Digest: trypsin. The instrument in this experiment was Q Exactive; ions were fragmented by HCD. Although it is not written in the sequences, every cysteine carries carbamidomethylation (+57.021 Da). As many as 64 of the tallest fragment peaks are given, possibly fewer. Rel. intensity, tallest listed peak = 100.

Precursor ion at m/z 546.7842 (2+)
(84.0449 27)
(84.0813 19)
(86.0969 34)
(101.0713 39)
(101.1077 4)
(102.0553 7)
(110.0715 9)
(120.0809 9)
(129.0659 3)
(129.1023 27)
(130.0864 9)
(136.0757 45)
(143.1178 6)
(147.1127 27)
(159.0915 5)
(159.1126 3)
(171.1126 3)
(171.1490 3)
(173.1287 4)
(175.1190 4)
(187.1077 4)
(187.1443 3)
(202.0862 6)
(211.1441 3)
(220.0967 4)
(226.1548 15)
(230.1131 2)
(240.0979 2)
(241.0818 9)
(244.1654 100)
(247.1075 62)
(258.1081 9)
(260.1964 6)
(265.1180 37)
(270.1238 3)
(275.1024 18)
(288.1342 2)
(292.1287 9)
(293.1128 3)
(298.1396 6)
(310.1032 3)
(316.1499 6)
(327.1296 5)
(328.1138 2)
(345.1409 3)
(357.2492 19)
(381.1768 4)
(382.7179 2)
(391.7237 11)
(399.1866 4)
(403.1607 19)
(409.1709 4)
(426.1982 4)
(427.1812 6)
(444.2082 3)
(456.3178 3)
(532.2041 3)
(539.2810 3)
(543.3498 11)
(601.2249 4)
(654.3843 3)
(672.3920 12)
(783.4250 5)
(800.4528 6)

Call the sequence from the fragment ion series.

A neutral mass of 1091.554 Da follows from the precursor at m/z 546.7842 with charge 2+.

In the y series, reading runs from the C-terminus and begins at water plus a proton (19.018):
y1 147.1127: +128.0949 = K
y2 244.1654: +97.0527 = P
y3 357.2492: +113.0838 = L/I
y4 456.3178: +99.0686 = V
y5 543.3498: +87.0320 = S
y6 672.3920: +129.0422 = E
y7 800.4528: +128.0608 = Q
Subtracting the last y ion from MH+: 292.11 = a gap (could be E + Y, in either order)

So far the sequence reads [gap 292.11]QESVLPK, with masses in place of the unread parts. Mass does not tell L from I, so L stands for either.

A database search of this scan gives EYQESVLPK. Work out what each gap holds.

EY accounts for the 292.11 gap (calc. 292.106).
Its calculated mass is 1091.550 Da, and the precursor gives 1091.554.

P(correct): 0.99
Labelled peaks: 84.0449 is immonium E-H2O; 84.0813 is immonium K-NH3; 86.0969 is immonium L/I; 101.0713 is immonium Q; 101.1077 is immonium K; 102.0553 is a1; 129.1023 is y1-H2O; 130.0864 is y1-NH3; 136.0757 is immonium Y; 147.1127 is y1; 159.1126 is SV-CO internal; 187.1077 is SV internal; 211.1441 is LP internal; 226.1548 is y2-H2O; 230.1131 is QE-CO internal; 240.0979 is QE-H2O internal; 244.1654 is y2; 258.1081 is QE internal; 265.1180 is a2; 275.1024 is b2-H2O; 292.1287 is YQ internal; 293.1128 is b2; 298.1396 is ESV-H2O internal; 316.1499 is ESV internal; 327.1296 is QES-H2O internal; 345.1409 is QES internal; 357.2492 is y3; 391.7237 is y7-H2O^2; 403.1607 is b3-H2O; 444.2082 is QESV internal; 456.3178 is y4; 532.2041 is b4-H2O; 543.3498 is y5; 654.3843 is y6-H2O; 672.3920 is y6; 783.4250 is y7-NH3; 800.4528 is y7